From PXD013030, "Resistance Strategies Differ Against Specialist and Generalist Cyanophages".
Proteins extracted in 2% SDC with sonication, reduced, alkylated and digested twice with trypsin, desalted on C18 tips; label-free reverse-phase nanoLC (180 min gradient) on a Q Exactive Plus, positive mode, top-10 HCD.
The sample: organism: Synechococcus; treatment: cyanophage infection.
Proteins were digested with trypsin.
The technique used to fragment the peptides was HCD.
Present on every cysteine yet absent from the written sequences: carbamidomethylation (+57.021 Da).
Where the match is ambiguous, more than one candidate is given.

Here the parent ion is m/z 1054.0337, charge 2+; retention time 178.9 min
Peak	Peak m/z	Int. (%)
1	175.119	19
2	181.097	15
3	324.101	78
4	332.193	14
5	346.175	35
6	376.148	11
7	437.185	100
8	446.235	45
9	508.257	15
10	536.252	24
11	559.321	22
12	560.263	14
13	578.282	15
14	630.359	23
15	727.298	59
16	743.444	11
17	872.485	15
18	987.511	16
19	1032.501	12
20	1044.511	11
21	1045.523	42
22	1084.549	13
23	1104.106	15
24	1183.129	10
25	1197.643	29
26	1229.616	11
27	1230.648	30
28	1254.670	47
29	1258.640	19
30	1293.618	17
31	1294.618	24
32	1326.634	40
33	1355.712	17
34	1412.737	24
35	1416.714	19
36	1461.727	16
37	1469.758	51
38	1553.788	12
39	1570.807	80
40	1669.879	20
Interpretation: ETYLALGTPGASVAAGVNLM(ox)K(fo)
Match confidence: 0.35
Also possible: other, probability 0.65
Observed mass: 2106.053 Da
Explained peaks:
1258.640,y13
1416.714,y15
578.282,b5
508.257,y10-H2O²⁺
376.148,b3-H2O
560.263,b5-H2O
1045.523,prec-NH3²⁺